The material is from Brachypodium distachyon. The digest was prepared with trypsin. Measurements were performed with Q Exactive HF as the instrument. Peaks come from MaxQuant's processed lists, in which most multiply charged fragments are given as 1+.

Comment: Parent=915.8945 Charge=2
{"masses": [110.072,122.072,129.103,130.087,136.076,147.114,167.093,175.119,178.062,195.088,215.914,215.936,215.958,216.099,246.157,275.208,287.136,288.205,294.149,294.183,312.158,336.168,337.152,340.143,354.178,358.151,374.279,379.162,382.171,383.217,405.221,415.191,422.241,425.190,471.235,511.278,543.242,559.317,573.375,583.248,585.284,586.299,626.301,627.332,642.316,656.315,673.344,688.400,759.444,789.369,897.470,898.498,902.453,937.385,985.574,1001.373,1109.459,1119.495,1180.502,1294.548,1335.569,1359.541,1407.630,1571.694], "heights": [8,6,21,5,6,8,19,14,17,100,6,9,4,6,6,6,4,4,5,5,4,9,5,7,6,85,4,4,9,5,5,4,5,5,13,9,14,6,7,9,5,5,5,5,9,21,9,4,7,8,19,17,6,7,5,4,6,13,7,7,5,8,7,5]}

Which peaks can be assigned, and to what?
175.119,y1 +R
246.157,y2 +A
383.217,y3 +H
511.278,y4 +Q
626.301,y5 +D
789.369,y6 +Y
902.453,y7 +L
1119.495,y9 +GC(cam)
1335.569,y11 +SE
382.171,b4
583.248,b6 +NS
354.178,a4
110.072,imm(H)
136.076,imm(Y)

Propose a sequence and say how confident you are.
(pyro)-QNGVNSEGC(cam)LYDQHAR [firm, 99%]